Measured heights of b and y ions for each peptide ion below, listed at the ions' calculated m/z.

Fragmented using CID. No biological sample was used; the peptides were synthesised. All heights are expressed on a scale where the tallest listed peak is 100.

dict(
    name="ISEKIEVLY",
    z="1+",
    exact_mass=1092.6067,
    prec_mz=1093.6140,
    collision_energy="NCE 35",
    data=[(912.540, 100, "b8"), (799.456, 63, "b7"), (700.388, 15, "b6"), (571.345, 14, "b5"), (458.261, 5, "b4"), (764.455, 3, "y6"), (893.498, 2, "y7")]
)

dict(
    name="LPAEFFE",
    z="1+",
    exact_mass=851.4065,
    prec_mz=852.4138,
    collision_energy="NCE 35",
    data=[(705.361, 100, "b6"), (558.292, 73, "b5"), (739.330, 40, "y6"), (411.224, 37, "b4"), (295.129, 13, "y2"), (571.240, 7, "y4"), (642.277, 5, "y5"), (442.197, 4, "y3"), (282.181, 3, "b3")]
)

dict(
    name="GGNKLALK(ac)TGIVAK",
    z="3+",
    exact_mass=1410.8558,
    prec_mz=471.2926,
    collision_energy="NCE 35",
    data=[(588.372, 100, "y6"), (412.753, 97, "b8^2+"), (436.284, 49, "y8^2+"), (463.277, 47, "b9^2+"), (487.324, 38, "y5"), (541.309, 36, "b6"), (379.742, 20, "y7^2+"), (649.414, 18, "y12^2+"), (654.393, 17, "b7"), (758.477, 15, "y7"), (633.382, 13, "b13^2+"), (597.864, 12, "b12^2+"), (327.700, 11, "b7^2+"), (592.392, 11, "y11^2+"), (294.689, 9, "y6^2+"), (548.330, 9, "b11^2+"), (218.150, 6, "y2"), (317.218, 6, "y3"), (357.188, 6, "b4"), (430.302, 6, "y4"), (824.499, 5, "b8"), (491.788, 4, "b10^2+"), (528.345, 4, "y10^2+"), (147.113, 3, "y1"), (229.093, 3, "b3"), (871.561, 2, "y8"), (271.158, 1, "b6^2+")]
)

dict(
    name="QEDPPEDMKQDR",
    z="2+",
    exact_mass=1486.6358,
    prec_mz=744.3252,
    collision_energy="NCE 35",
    data=[(558.261, 100, "y9^2+"), (1115.515, 20, "y9"), (567.241, 5, "b5"), (677.340, 5, "y5"), (373.135, 4, "b3"), (615.775, 3, "y10^2+"), (680.296, 2, "y11^2+"), (811.310, 2, "b7"), (509.735, 1, "y8^2+"), (696.284, 1, "b6"), (1230.542, 1, "y10")]
)

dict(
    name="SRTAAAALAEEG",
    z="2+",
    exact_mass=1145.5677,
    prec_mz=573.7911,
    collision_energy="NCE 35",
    data=[(536.275, 100, "b11^2+"), (742.421, 54, "b8"), (813.458, 42, "b9"), (942.500, 42, "b10"), (471.754, 34, "b10^2+"), (629.337, 28, "b7"), (405.162, 19, "y4"), (558.299, 17, "b6"), (518.246, 16, "y5"), (407.233, 12, "b9^2+"), (487.262, 11, "b5"), (205.082, 8, "y2"), (334.124, 8, "y3"), (371.714, 7, "b8^2+"), (589.283, 6, "y6"), (660.320, 4, "y7"), (416.225, 3, "b4"), (530.275, 3, "y11^2+"), (731.357, 3, "y8"), (315.172, 2, "b7^2+"), (903.442, 2, "y10"), (244.140, 1, "b2"), (345.188, 1, "b3")]
)